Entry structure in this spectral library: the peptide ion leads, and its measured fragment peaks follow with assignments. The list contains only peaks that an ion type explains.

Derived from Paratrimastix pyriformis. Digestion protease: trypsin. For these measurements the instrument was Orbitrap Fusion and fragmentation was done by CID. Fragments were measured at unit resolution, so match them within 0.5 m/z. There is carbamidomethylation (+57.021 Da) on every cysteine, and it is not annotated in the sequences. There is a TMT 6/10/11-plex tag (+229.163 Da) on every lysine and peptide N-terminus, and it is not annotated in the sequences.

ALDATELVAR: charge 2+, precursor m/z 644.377
273.2 6 a1
301.3 16 b1
414.3 10 b2
458.4 39 y4
529.3 100 b3
530.2 5 b3+i
600.3 8 b4
635.4 25 precursor-H2O(2+)
683.4 5 b5-H2O
688.4 4 y6
701.4 7 b5
759.4 92 y7
802.5 5 a6
812.4 5 b6-H2O
830.4 52 b6
874.5 20 y8
943.6 26 b7
987.6 24 y9
1042.7 19 b8
1113.7 12 b9
Match confidence: confident, 99%